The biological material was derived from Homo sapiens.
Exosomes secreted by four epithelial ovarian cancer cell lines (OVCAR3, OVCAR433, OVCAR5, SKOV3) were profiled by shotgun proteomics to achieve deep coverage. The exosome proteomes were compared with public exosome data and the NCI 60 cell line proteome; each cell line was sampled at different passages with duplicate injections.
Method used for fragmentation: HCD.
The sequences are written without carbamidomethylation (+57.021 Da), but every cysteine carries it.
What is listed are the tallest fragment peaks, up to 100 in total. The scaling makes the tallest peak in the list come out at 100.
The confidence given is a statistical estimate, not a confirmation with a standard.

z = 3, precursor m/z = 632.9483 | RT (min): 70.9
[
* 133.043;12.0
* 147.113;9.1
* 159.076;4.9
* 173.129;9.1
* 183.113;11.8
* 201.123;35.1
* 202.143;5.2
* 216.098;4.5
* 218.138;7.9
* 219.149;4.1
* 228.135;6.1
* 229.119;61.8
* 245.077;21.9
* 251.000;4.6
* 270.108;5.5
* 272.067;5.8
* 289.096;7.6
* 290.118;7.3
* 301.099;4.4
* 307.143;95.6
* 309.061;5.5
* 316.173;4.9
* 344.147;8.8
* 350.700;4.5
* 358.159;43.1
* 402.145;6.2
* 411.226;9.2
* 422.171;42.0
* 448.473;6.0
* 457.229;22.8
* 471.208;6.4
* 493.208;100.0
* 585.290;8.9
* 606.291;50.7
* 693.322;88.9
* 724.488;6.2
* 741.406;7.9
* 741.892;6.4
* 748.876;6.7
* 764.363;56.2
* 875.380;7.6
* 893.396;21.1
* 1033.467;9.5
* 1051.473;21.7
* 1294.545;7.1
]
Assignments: 147.113 (y(1) +K), 307.143 (y(2) +C), 422.171 (y(3) +D), 493.208 (y(4) +A), 606.291 (y(5) +L), 693.322 (y(6) +S), 764.363 (y(7) +A), 893.396 (y(8) +E), 1051.473 (y(10) +GT), 229.119 (b(2) +LD), 358.159 (b(3) +E), 457.229 (b(4) +V), 585.290 (b(5) +Q), 290.118 (y(2)-NH3), 1033.467 (y(10)-H2O), 1294.545 (y(12)-H2O), 201.123 (a(2)), 159.076 (internal TG), 228.135 (internal VQ), 245.077 (internal DE), 289.096 (internal QC), 344.147 (internal DEV), 133.043 (imm(C(cam)))
Proposed peptide: LDEVQCTGTEASLADCK
Reliability: 99%
Modified residues: only the fixed ones
Chemical formula: C75H125N21O32S2
Calculated mass: 1895.8241 Da
Mass error: -0.5 ppm
Share of listed intensity explained: 84%
Cleavages seen: 13 of 16
Protein: Galectin-3-binding protein (LGALS3BP, Q08380)
Precursor neutral mass: 1895.823 Da
Order not fixed by the main ion series: L1-D2, C6-T7, G8-T9